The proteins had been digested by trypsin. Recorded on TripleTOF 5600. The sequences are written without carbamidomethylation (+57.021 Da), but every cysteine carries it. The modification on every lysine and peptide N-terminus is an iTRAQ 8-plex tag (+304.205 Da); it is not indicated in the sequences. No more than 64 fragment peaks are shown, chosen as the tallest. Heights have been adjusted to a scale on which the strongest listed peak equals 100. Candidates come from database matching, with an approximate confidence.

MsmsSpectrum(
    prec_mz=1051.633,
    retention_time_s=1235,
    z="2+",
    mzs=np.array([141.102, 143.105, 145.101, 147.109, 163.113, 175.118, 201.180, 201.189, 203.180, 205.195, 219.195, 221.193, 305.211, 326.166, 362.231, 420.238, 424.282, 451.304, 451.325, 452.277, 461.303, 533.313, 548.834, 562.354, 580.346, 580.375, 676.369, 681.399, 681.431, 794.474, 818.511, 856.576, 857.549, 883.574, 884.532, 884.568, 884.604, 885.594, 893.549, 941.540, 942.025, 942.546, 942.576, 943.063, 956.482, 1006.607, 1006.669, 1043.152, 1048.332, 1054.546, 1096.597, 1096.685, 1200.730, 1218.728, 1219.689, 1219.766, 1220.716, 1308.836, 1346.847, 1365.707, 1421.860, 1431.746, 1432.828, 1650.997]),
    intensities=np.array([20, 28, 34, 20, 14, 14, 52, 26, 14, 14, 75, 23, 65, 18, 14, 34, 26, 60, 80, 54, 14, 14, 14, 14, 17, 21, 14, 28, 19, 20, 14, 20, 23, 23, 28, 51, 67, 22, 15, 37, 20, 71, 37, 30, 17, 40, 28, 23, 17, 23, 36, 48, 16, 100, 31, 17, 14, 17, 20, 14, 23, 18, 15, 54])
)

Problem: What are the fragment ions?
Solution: y1 451.325; y2 580.346; y3 681.399; y4 794.474; y5 893.549; y8 1218.728; y9 1650.997; b1 452.277; b2 884.568; b6 1308.836; b7 1421.860; y2-H2O 562.354; y8-H2O 1200.730; a1 424.282; a2 856.576; p-NH3²⁺ 1043.152; int PDL 326.166; whole tag 305.211

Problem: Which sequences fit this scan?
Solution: FKPDLVITEK (confident)

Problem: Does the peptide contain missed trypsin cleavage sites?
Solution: No site was missed.

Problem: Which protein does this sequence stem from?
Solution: T-complex protein 1 subunit gamma (Ahy_B05g074222, A0A444YY87), residues 285 to 294 (shared; other genes: 3).

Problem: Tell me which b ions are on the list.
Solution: b1, b2, b6 and b7.